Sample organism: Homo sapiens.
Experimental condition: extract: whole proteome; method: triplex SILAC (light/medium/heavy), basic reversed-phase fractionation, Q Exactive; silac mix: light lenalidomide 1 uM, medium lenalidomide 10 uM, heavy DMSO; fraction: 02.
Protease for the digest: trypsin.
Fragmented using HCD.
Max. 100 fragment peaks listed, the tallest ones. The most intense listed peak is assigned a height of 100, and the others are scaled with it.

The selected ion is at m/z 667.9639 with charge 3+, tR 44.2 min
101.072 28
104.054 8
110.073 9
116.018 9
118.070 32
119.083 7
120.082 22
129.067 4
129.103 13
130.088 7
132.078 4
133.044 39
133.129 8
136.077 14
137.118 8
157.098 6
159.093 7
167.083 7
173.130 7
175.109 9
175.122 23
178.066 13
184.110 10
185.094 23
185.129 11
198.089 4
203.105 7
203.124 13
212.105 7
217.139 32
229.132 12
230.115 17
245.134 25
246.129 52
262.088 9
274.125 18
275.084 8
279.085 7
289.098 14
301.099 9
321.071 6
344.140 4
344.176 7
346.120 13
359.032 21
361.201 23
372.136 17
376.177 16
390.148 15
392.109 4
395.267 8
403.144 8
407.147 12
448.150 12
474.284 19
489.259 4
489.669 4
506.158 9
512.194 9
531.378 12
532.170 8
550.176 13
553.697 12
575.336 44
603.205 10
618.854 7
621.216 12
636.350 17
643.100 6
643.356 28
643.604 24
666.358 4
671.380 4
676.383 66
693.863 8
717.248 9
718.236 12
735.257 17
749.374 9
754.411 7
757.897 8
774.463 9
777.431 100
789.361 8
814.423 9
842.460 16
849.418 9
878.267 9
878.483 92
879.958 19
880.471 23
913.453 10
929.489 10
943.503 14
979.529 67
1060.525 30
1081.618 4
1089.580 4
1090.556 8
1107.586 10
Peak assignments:
a2+	101.072
b2+	129.067
imm(C(cam))	133.044
imm(W)	159.093
internal TT-CO	175.109
y1+	175.122
internal TT-H2O	185.094
internal TT	203.105
b3-H2O+	212.105
y3-NH3++	229.132
b3+	230.115
internal TC[Carbamidomethyl]	262.088
internal NC[Carbamidomethyl]	275.084
internal C[Carbamidomethyl]Q	289.098
internal C[Carbamidomethyl]C[Carbamidomethyl]	321.071
y2-NH3+	344.176
internal C[Carbamidomethyl]AN	346.120
y2+	361.201
b4-H2O+	372.136
b4+	390.148
internal C[Carbamidomethyl]C[Carbamidomethyl]A	392.109
internal NC[Carbamidomethyl]Q	403.144
y3+	474.284
b5-H2O+	532.170
b5+	550.176
y4+	575.336
b6-H2O+	603.205
b6+	621.216
y5+	676.383
b7-H2O+	717.248
b7-NH3+	718.236
b7+	735.257
y6+	777.431
b8-NH3+	878.267
y7+	878.483
y8+	979.529
y9-H2O+	1089.580
y9-NH3+	1090.556
y9+	1107.586
Ranking: {"AGTC[Carbamidomethyl]C[Carbamidomethyl]ANC[Carbamidomethyl]QTTTTTLWR": 0.99}
Mods: carbamidomethylation on C4, carbamidomethylation on C5 and carbamidomethylation on C8
Monoisotopic mass: 2000.8503 Da
Intensity explained: 51%
Protein match: Endothelial transcription factor GATA-2 (GATA2, P23769)
Neutral mass: 2000.870 Da
Order not shown by the fragments: A1-G2